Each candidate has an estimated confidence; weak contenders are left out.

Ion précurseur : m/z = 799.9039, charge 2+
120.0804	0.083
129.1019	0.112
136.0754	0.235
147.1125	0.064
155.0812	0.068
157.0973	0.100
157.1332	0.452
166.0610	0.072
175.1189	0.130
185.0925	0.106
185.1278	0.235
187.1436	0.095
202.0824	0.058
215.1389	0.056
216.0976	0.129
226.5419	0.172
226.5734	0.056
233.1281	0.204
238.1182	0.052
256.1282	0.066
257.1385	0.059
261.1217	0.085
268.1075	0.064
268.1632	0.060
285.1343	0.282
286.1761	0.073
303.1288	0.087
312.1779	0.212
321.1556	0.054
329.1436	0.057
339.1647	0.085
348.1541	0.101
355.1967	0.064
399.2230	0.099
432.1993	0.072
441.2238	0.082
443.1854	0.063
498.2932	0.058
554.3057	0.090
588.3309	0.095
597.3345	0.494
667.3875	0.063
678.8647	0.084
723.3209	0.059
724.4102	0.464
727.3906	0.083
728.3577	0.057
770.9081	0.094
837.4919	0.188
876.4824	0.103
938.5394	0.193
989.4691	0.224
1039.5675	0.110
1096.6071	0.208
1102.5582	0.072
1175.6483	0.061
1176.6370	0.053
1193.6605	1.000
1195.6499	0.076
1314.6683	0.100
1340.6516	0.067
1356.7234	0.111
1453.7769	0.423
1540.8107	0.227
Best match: FHFQYPEYNLIK, probability 0.90
Modifications: none | Monoisotopic mass: 1597.7929 Da | Precursor error: +0.2 ppm | Share of listed intensity explained: 13% | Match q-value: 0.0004 | Protein match: Ribonuclease HII (rnhB, H9UE67) | Position in protein: 163-174 | Neutral mass: 1597.793 Da
Peaks accounted for: imm F = 120.0804, y1-H2O = 129.1019, imm Y = 136.0754, y1 = 147.1125, a2 = 257.1385, b2 = 285.1343, b3 = 432.1993, b5 = 723.3209, y7 = 876.4824, y10 = 1314.6683
Apparently also in the isolation window: AITNSSATISPYPGTTIGLIEHR [z=3] - y1 = 175.1189, b2 = 185.1278, b3 = 286.1761, y2 = 312.1779, y4 = 554.3057, y5 = 667.3875, y6 = 724.4102, y7 = 837.4919, y8 = 938.5394, y10 = 1096.6071, y11 = 1193.6605, y12 = 1356.7234, y13 = 1453.7769, y14 = 1540.8107

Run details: Sampled organism(s): Fervidobacterium pennivorans DSM 9078. The study asks which enzymes the thermophilic anaerobe Fervidobacterium pennivorans DSM 9078 uses to degrade chicken feather keratin. Cells were grown with feather or glucose as the sole carbon source, and both the cellular proteome and the exoproteome were analysed by label-free shotgun proteomics. Protein digestion was performed with trypsin. The instrument used was Orbitrap Exploris 480.